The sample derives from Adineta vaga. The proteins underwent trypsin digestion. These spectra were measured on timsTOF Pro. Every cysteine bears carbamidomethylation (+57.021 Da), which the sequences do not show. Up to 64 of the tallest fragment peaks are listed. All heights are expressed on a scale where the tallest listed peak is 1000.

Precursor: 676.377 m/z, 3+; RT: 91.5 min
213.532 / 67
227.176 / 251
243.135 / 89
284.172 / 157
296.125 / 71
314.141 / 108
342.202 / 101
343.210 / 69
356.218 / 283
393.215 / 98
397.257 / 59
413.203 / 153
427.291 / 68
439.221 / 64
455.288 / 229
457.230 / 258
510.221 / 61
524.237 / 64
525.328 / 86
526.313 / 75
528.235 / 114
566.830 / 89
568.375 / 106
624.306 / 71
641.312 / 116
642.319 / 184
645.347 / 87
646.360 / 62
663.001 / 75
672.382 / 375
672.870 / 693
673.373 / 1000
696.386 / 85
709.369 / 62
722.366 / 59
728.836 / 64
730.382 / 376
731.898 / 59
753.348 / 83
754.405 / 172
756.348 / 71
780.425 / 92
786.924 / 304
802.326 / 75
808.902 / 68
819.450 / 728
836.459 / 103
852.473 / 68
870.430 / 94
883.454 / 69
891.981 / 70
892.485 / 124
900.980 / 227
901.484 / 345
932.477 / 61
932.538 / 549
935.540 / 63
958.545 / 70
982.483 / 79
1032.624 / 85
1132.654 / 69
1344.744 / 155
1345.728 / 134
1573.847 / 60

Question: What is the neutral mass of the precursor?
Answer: Evaluating 3 × (m/z − 1.00728) gives 2026.109 Da.

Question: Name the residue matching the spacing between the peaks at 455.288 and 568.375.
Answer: That is a gap of 113.087, so it matches leucine or isoleucine (L/I) (residue mass 113.084).

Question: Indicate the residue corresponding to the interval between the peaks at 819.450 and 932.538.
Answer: The step is 113.088; leucine or isoleucine (L/I) has residue mass 113.084 and matches it.

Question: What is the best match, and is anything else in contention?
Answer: IIEVLDPDTVIFFQLHK, 99%

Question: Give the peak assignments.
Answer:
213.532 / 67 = unassigned
227.176 / 251 = b2
243.135 / 89 = internal IE
284.172 / 157 = y2
296.125 / 71 = unassigned
314.141 / 108 = unassigned
342.202 / 101 = internal IEV
343.210 / 69 = unassigned
356.218 / 283 = b3
393.215 / 98 = unassigned
397.257 / 59 = y3
413.203 / 153 = internal PDTV
427.291 / 68 = a4
439.221 / 64 = unassigned
455.288 / 229 = b4
457.230 / 258 = internal EVLD
510.221 / 61 = unassigned
524.237 / 64 = unassigned
525.328 / 86 = unassigned
526.313 / 75 = unassigned
528.235 / 114 = unassigned
566.830 / 89 = y9^2
568.375 / 106 = b5
624.306 / 71 = unassigned
641.312 / 116 = unassigned
642.319 / 184 = unassigned
645.347 / 87 = unassigned
646.360 / 62 = unassigned
663.001 / 75 = unassigned
672.382 / 375 = y5
672.870 / 693 = y11^2
673.373 / 1000 = y11^2+i
696.386 / 85 = unassigned
709.369 / 62 = unassigned
722.366 / 59 = unassigned
728.836 / 64 = unassigned
730.382 / 376 = y12^2
731.898 / 59 = unassigned
753.348 / 83 = unassigned
754.405 / 172 = unassigned
756.348 / 71 = unassigned
780.425 / 92 = unassigned
786.924 / 304 = y13^2
802.326 / 75 = unassigned
808.902 / 68 = unassigned
819.450 / 728 = y6
836.459 / 103 = y14^2
852.473 / 68 = unassigned
870.430 / 94 = unassigned
883.454 / 69 = unassigned
891.981 / 70 = y15-H2O^2
892.485 / 124 = y15-H2O^2+i
900.980 / 227 = y15^2
901.484 / 345 = y15^2+i
932.477 / 61 = unassigned
932.538 / 549 = y7
935.540 / 63 = unassigned
958.545 / 70 = unassigned
982.483 / 79 = unassigned
1032.624 / 85 = unassigned
1132.654 / 69 = y9
1344.744 / 155 = y11
1345.728 / 134 = unassigned
1573.847 / 60 = unassigned

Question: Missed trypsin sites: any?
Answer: None present.

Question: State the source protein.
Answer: Collagen type IV alpha-3-binding protein (EDS130_LOCUS31293, A0A815EKW3, Adineta ricciae), residues 483 to 499 (not unique: other genes encoding it, 5).